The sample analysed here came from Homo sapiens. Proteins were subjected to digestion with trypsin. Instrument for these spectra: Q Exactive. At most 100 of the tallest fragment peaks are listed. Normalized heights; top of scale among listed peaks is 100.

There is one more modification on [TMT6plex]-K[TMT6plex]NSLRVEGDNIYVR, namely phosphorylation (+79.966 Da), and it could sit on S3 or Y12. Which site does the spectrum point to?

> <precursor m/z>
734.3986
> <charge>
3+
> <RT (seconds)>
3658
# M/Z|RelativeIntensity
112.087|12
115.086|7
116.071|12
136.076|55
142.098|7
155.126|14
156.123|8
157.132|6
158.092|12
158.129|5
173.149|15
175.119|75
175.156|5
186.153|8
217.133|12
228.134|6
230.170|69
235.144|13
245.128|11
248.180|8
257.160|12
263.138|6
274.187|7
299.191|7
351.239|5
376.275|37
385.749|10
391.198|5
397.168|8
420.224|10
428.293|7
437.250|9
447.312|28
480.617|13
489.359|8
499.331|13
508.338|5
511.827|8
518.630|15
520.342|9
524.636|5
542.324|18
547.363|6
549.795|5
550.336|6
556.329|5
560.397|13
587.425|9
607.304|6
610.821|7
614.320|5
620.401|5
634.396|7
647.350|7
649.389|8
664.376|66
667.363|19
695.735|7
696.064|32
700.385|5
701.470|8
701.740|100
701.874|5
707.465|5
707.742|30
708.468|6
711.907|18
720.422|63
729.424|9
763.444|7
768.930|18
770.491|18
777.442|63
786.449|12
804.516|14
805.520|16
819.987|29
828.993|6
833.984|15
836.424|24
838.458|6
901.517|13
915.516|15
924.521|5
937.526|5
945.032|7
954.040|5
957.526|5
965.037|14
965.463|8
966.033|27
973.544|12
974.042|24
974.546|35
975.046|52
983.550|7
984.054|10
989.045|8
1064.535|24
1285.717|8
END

ion(s): y5 at 664.376, y7 at 836.424 and y9 at 1064.535 | fits: S3 | does not fit: Y12. The site turns out to be S3: [TMT6plex]-K[TMT6plex]NS[Phospho]LRVEGDNIYVR.

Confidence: 99%
Annotation:
- y1, 175.119
- y2, 274.187
- y3, 437.250
- y4, 550.336
- y5, 664.376
- y7, 836.424
- y8, 965.463
- y9, 1064.535
- y10²⁺, 610.821
- y11²⁺, 667.363
- b1, 587.425
- b2, 701.470
- b2²⁺, 351.239
- y1-NH3, 158.092
- y2-NH3, 257.160
- y3-NH3, 420.224
- y5-NH3, 647.350
- y12-H3PO4²⁺, 701.874
- b3-H3PO4, 770.491
- b3-H3PO4²⁺, 385.749
- b5-H3PO4²⁺, 520.342
- b7-H3PO4²⁺, 634.396
- b9-H3PO4²⁺, 720.422
- b10-H3PO4²⁺, 777.442
- b11-H3PO4²⁺, 833.984
- b12-H3PO4²⁺, 915.516
- precursor-H3PO4³⁺, 701.740
- int(NI), 228.134
- int(YV-CO), 235.144
- int(YV), 263.138
- int(NIY), 391.198
- imm R-NH3, 112.087
- imm Y, 136.076
- cleaved tag, 230.170